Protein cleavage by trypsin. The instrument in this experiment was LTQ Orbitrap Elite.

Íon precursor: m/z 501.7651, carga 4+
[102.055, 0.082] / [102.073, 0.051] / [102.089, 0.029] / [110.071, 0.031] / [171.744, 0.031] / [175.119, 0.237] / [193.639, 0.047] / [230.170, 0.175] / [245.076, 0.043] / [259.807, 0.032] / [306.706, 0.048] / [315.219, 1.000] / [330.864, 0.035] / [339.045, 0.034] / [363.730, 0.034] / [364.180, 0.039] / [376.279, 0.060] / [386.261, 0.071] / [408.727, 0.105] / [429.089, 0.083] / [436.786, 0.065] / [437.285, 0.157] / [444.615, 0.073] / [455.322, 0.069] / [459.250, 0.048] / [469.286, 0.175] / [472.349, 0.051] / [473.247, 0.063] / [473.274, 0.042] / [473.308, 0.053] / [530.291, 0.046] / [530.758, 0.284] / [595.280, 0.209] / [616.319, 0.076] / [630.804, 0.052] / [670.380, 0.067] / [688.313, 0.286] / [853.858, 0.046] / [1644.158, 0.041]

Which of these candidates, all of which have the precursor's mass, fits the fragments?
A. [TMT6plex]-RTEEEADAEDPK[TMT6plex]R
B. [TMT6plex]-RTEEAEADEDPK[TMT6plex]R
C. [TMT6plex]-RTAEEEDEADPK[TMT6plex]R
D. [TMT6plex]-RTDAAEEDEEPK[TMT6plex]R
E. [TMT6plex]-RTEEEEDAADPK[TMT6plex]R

[TMT6plex]-RTAEEEDEADPK[TMT6plex]R (C). A count of matched b and y ions gives 8 for A, 8 for B, 10 for C, 4 for D and 6 for E.

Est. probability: 0.99
Annotation: y3²⁺ (315.219); b10²⁺ (688.313); b7²⁺ (530.758); y1 (175.119); b8²⁺ (595.280); whole tag (230.170); b5²⁺ (408.727); imm(E) (102.055); int(PK[TMT6plex]) (455.322); b4-NH3 (670.380); b6²⁺ (473.247); b9²⁺ (630.804); y3-NH3²⁺ (306.706); b1²⁺ (193.639); y7²⁺ (530.291); int(ED) (245.076); y4-H2O²⁺ (363.730)